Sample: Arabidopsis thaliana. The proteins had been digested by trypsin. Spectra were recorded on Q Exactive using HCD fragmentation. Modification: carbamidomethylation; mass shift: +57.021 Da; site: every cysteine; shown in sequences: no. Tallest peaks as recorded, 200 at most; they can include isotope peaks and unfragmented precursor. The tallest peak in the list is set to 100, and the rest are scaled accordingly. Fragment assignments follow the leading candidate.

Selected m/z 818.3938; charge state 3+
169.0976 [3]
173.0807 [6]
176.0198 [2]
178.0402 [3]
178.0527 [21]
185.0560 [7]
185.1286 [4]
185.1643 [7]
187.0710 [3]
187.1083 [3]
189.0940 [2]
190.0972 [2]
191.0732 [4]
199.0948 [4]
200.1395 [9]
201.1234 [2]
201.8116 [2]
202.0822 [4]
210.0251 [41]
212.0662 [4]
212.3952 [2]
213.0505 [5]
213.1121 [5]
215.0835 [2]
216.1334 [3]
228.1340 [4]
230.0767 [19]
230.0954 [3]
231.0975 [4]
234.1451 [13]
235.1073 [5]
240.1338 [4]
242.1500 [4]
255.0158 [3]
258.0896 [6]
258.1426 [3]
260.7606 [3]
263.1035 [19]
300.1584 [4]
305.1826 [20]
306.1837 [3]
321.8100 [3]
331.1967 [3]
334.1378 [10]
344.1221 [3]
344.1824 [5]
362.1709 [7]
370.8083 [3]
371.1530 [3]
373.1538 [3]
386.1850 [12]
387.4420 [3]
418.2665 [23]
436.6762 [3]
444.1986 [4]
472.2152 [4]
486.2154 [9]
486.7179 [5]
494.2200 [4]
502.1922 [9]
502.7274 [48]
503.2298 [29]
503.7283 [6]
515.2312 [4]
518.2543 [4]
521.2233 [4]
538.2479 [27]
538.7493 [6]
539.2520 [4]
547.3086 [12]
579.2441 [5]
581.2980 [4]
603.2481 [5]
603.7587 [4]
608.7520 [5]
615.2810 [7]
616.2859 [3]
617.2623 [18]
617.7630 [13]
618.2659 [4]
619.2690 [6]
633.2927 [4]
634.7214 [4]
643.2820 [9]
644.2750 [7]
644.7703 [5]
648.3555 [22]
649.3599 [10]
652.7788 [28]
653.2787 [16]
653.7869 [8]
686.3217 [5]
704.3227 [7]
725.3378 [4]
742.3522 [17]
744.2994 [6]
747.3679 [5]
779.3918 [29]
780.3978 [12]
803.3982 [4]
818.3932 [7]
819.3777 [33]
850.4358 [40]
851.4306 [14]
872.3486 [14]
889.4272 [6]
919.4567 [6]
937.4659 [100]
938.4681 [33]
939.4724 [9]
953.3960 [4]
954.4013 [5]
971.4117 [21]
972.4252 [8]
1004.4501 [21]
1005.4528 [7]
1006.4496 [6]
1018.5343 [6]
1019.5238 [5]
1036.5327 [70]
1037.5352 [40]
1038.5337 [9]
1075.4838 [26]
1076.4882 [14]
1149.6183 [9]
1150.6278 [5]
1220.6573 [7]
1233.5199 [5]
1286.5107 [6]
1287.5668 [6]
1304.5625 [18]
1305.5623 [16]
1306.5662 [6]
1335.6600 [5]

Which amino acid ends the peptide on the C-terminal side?
Lysine, K.

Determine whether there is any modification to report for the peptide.
Nope.

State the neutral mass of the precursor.
2452.160 Da, calculated as (m/z − 1.00728) × 3.

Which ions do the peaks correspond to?
y2 +SK = 234.1451; y3 +A = 305.1826; y4 +L = 418.2665; y5 +E = 547.3086; y6 +T = 648.3555; y7 +M = 779.3918; y8 +A = 850.4358; y9 +S = 937.4659; y10 +V = 1036.5327; y11 +I = 1149.6183; y12 +A = 1220.6573; b2 +DN = 230.0767; b6 = 744.2994; b7 +Q = 872.3486; b7 2+ = 436.6762; b8 +V = 971.4117; b8 2+ = 486.2154; b10 +FD = 1233.5199; b10 2+ = 617.2623; b11 +A = 1304.5625; b11 2+ = 652.7788; y2-H2O = 216.1334; y4-NH3 2+ = 201.1234; y9-H2O = 919.4567; y10-H2O = 1018.5343; b2-H2O = 212.0662; b2-NH3 = 213.0505; b8-NH3 = 954.4013; b10-NH3 2+ = 608.7520; b11-NH3 2+ = 644.2750; a2 = 202.0822; p 3+ = 818.3932; internal-VS-H2O = 169.0976; internal-AI = 185.1286; internal-DA = 187.0710; internal-VS = 187.1083; internal-QV-CO = 200.1395; internal-QV = 228.1340; internal-PC-CO = 230.0954; internal-TE = 231.0975; internal-FD-CO = 235.1073; internal-KE-H2O = 240.1338; internal-PC = 258.0896; internal-KE = 258.1426; internal-FD = 263.1035; internal-FDA = 334.1378; internal-TEL = 344.1824; internal-VFD = 362.1709; internal-PCK = 386.1850; internal-PCKE = 515.2312; internal-PCKEQ = 643.2820; internal-PCKEQV = 742.3522; y3 iso1 = 306.1837; b8 2+ iso1 = 486.7179; b10 2+ iso1 = 617.7630; b10 2+ iso2 = 618.2659; y6 iso1 = 649.3599; b11 2+ iso1 = 653.2787; y7 iso1 = 780.3978; y9 iso1 = 938.4681; y9 iso2 = 939.4724; y10 iso1 = 1037.5352; y10 iso2 = 1038.5337; y11 iso1 = 1150.6278; b11 iso1 = 1305.5623; b11 iso2 = 1306.5662

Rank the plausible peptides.
DNPCKEQVFDAIVSAMTELASK
Estimated probability: 0.99

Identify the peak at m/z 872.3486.
The ion at m/z 872.3486 is b7, corresponding to the first 7 residues (DNPCKEQ), charge 1+.